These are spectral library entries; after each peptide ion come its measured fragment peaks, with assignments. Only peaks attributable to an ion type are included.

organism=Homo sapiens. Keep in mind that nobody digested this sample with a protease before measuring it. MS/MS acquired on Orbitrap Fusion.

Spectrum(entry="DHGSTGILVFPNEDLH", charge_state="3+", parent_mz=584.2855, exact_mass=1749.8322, mz=np.array([110.0709, 120.0806, 156.0765, 213.1581, 269.1601, 436.1980, 456.1717, 555.2151, 627.2725, 640.3040, 650.2889, 668.3003, 724.3257, 763.3727, 781.3834, 852.4554, 871.3937, 880.4478, 970.4563]), intensity=np.array([4, 28, 11, 2, 3, 4, 15, 14, 14, 7, 5, 76, 100, 5, 69, 4, 22, 30, 14]), ion=["immonium H", "immonium F", "y1", "internal LV", "y2", "y7^2+", "internal PNED", "b6", "y5", "a7", "b7-H2O", "b7", "y6", "b8-H2O", "b8", "a9", "y7", "b9", "y8"])
Reliability: 99%

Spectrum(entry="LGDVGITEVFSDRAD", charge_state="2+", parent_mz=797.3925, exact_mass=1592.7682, mz=np.array([143.1177, 171.1124, 270.1810, 272.1240, 286.1396, 329.1453, 357.2126, 361.1834, 385.2078, 414.2343, 442.2287, 476.2096, 527.3179, 537.3027, 555.3143, 563.2413, 710.3090, 809.3786, 920.4076, 938.4213, 1021.4554, 1039.4680, 1152.5538, 1191.5613, 1209.5742, 1308.6450, 1423.6699, 1480.6899]), intensity=np.array([2, 3, 2, 3, 29, 4, 10, 6, 4, 6, 8, 1, 4, 1, 4, 9, 27, 26, 1, 27, 2, 100, 18, 3, 83, 6, 1, 4]), ion=["a2", "b2", "internal VGI", "internal GDV", "b3", "internal GDVG", "a4", "y3", "b4", "a5", "b5", "y4", "a6", "b6-H2O", "b6", "y5", "y6", "y7", "y8-H2O", "y8", "y9-H2O", "y9", "y10", "y11-H2O", "y11", "y12", "y13", "y14"])
Reliability: 99%

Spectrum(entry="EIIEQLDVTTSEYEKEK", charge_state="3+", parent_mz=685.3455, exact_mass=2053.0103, mz=np.array([102.0547, 129.1017, 215.1392, 225.1226, 240.0982, 243.1336, 258.1082, 338.2082, 353.1809, 356.2197, 371.1922, 404.2505, 456.7179, 486.2207, 533.2916, 696.3572, 721.3573, 825.4020, 840.8983, 841.4017, 849.9054, 912.4313, 1013.4766, 1114.5249, 1213.5978, 1328.6182, 1441.7104, 1551.7484, 1569.7600, 1811.8921]), intensity=np.array([5, 6, 67, 5, 19, 35, 6, 6, 5, 3, 15, 14, 5, 5, 6, 10, 14, 11, 8, 21, 14, 38, 61, 100, 34, 49, 30, 63, 36, 35]), ion=["a1", "y1-H2O", "a2", "b2-H2O", "internal EQ-H2O", "b2", "internal EQ", "b3-H2O", "internal IEQ-H2O", "b3", "internal IEQ", "y3", "y7^2+", "internal EQLD", "y4", "y5", "y12^2+", "y6", "y14-H2O^2+", "y14-NH3^2+", "y14^2+", "y7", "y8", "y9", "y10", "y11", "y12", "y13-H2O", "y13", "y15"])
Reliability: 99%

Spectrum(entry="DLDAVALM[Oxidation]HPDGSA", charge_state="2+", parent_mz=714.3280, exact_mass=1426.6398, mz=np.array([187.0702, 201.1234, 229.1184, 344.1446, 415.1824, 446.1876, 469.2222, 583.2488, 730.2803, 779.3652, 843.3665, 850.4055, 914.4005, 949.4691, 1013.4727, 1084.5084, 1199.5371]), intensity=np.array([4, 43, 19, 56, 35, 9, 8, 22, 12, 16, 22, 45, 100, 15, 22, 26, 16]), ion=["internal DA", "a2", "b2", "b3", "b4", "y5", "internal ALM[Oxidation]H", "y6", "y7", "y8-CH4SO", "y8", "y9-CH4SO", "y9", "y10-CH4SO", "y10", "y11", "y12"])
Reliability: 99%

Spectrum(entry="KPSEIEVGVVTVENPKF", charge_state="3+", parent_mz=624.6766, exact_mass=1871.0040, mz=np.array([120.0805, 173.1283, 201.1231, 226.1550, 391.2334, 634.3183, 684.3555, 733.3868, 783.4243, 834.4353, 840.4453, 933.4954, 939.5140, 1038.5890]), intensity=np.array([7, 10, 9, 22, 23, 23, 23, 18, 12, 86, 96, 36, 100, 9]), ion=["immonium F", "internal VT-CO", "internal VT", "b2", "y3", "y5", "b6", "y6", "b7", "y7", "b8", "y8", "b9", "b10"])
Reliability: 99%